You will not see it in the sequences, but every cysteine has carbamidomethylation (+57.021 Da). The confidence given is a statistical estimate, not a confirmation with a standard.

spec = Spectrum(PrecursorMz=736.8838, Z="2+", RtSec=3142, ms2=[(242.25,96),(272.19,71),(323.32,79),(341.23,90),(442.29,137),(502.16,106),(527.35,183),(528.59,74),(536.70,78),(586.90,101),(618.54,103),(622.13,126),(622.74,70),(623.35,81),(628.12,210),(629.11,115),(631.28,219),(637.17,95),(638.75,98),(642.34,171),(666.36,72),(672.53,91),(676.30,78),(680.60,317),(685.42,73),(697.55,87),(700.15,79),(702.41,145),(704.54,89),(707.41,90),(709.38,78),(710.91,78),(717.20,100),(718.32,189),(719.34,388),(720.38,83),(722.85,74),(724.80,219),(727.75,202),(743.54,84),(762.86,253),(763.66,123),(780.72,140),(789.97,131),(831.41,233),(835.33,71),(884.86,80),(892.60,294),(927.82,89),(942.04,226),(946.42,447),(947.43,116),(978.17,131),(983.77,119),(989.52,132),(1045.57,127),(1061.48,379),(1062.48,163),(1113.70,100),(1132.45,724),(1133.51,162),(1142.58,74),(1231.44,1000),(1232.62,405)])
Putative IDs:
- IKVADDEAEAAAAAK	confident, 99%
Theoretical neutral mass: 1471.7518 Da
Mass error: +0.8 ppm
Precursor neutral mass: 1471.753 Da
Order not fixed by the main ion series: A10-K15
Peak identities: b2 242.25, y3-NH3 272.19, b3-H2O 323.32, b3 341.23, y6 502.16, b5 527.35, y7 631.28, b6 642.34, y14++ 680.60, y8-NH3 685.42, y8 702.41, precursor-H2O++ 727.75, y9 831.41, y10 946.42, y10 M+1 947.43, y11 1061.48, y11 M+1 1062.48, y12 1132.45, y12 M+1 1133.51, y13 1231.44, y13 M+1 1232.62

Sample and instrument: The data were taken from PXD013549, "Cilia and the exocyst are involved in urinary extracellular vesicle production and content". This one is from Canis lupus familiaris. Conditions of this sample: strain: MDCK; material: extracellular vesicles from conditioned medium; medium: MEM with 5% exosome-depleted FBS; extract: ultracentrifugation pellet, tryptic digest. Digestion enzyme: trypsin. Data acquired on LTQ Orbitrap Elite. The fragment scans are low resolution (about ±0.5 m/z).